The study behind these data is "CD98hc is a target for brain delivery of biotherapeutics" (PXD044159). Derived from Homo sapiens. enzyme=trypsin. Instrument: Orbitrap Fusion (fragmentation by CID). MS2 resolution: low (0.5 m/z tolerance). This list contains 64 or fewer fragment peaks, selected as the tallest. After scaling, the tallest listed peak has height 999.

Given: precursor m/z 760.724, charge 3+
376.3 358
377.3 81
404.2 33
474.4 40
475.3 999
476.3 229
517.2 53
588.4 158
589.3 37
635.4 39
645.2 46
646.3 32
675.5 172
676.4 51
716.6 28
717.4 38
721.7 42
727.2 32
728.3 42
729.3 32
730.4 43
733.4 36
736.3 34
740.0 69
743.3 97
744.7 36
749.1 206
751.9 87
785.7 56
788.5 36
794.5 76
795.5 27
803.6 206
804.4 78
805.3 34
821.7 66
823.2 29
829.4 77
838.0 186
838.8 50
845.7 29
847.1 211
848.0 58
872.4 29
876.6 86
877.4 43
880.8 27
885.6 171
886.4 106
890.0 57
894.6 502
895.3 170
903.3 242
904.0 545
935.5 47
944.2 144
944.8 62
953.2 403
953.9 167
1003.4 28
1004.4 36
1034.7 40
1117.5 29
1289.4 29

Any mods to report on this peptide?
Yes. To be listed: a TMT 6/10/11-plex tag on K19.

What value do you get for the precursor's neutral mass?
2279.150 Da [(m/z − 1.00728) × 3].

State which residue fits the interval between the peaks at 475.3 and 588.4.
Taking the difference yields 113.1, in agreement with leucine or isoleucine (L/I), residue mass 113.1.

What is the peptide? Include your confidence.
IVSSSDVGHDEYSTQSLVK(tmt)
Reliability: 0.99

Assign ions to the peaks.
y2: 475.3
y14++: 904.0
b17-H2O++: 894.6
b18++: 953.2
y1: 376.3
b17++: 903.3
y2 isotope: 476.3
b16++: 847.1
b15++ or y5: 803.6
b16-H2O++ or y13-NH3++: 838.0
y4: 675.5
y3: 588.4
b18-H2O++: 944.2
y1 isotope: 377.3
y4 isotope: 676.4
y17++: 1034.7
b5: 474.4